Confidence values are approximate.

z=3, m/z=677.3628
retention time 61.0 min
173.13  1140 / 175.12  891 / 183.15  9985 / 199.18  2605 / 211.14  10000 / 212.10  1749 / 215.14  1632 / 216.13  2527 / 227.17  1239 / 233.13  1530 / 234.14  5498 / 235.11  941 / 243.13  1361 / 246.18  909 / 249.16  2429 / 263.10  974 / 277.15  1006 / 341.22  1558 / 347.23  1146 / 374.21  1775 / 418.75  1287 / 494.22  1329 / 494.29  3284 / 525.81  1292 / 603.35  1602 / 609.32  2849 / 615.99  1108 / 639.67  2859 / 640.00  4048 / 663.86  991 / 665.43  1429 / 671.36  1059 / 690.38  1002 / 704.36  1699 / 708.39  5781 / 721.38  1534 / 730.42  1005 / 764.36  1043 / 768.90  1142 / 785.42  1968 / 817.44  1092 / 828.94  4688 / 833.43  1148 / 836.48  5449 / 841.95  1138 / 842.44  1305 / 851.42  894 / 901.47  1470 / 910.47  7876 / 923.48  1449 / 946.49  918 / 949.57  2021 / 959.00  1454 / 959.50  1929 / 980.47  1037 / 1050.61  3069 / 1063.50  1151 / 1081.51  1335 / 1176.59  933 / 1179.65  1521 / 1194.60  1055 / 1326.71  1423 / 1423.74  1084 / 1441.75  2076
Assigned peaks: y2 +SK at 234.14, y3 +L at 347.23, y4 +F at 494.29, y5 +D at 609.32, y6 +V at 708.39, y7 +K at 836.48, y7^2+ at 418.75, y8 +L at 949.57, y9 +T at 1050.61, y9^2+ at 525.81, y10 +E at 1179.65, y11^2+ +F at 663.86, y12 +D at 1441.75, y12^2+ at 721.38, y13^2+ +K at 785.42, y14^2+ +S at 828.94, y15^2+ +Y at 910.47, b2 +[Delta:H(2)C(2)]-IA at 211.14, b3 +Y at 374.21, b6 +SKD at 704.36, b7 +F at 851.42, b8 +E at 980.47, b9 +T at 1081.51, b10 +L at 1194.60, b13^2+ +KVD at 768.90, y2-H2O at 216.13, y6-H2O at 690.38, y12-H2O at 1423.74, y15-H2O^2+ at 901.47, b9-H2O at 1063.50, b10-H2O at 1176.59, a2 at 183.15, precursor-H2O^3+ at 671.36, internal-TL at 215.14, internal-AY at 235.11, internal-DF at 263.10, internal-YSKD at 494.22
Best match: [Delta:H(2)C(2)]-IAYSKDFETLKVDFLSK
Confidence in the match: weak, 60%
Precursor neutral mass: 2029.067 Da

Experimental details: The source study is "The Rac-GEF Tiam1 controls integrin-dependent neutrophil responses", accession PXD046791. In terms of species, the sample is from Mus musculus. The study asks how the Rac-GEF Tiam1 controls neutrophil adhesion, migration and effector responses. Proteins binding nucleotide-free GST-Rac1-G15A were pulled down from fMLP-stimulated wild type and Tiam1 knockout mouse neutrophils and identified by mass spectrometry. Proteolysis was carried out with trypsin. The mass spectrometer used was Orbitrap Fusion Lumos, with HCD as the fragmentation method.